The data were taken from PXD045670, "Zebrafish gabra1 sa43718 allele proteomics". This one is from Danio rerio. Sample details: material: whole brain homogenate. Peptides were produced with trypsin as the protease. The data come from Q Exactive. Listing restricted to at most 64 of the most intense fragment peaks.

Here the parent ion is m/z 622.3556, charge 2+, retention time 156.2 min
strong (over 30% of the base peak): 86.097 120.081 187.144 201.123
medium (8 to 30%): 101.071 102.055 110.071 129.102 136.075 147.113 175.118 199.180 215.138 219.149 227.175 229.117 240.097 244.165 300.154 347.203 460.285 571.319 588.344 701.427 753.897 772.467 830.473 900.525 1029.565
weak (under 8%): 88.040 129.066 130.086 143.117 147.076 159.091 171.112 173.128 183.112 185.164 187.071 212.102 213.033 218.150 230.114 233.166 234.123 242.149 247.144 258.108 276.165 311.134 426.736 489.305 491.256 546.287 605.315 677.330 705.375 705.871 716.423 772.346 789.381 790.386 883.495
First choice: TLEQALQLATR [secure]
Modifications: none
Calculated mass: 1242.6932 Da
Precursor mass error: +2.8 ppm
Matched intensity: 49%
Cleavages seen: 9 of 10
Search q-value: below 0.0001
Protein match: Microtubule-actin cross-linking factor 1 isoform X1 (macf1a, A0AB32T8N6)
Organism: Danio rerio
Measured neutral mass: 1242.697 Da
Peak identities: immonium L/I (86.097) | a2 (187.144) | b2 (215.138) | y9 (1029.565) | y7 (772.467) | y8 (900.525) | y6 (701.427) | y5-17 (571.319) | y1 (175.118) | y5 (588.344) | immonium Q (101.071) | immonium E (102.055) | y4 (460.285) | internal EQ-18 (240.097) | y3 (347.203) | internal LQ (242.149) | y2 (276.165) | internal EQ (258.108) | y8-17 (883.495) | internal EQ-28 (230.114)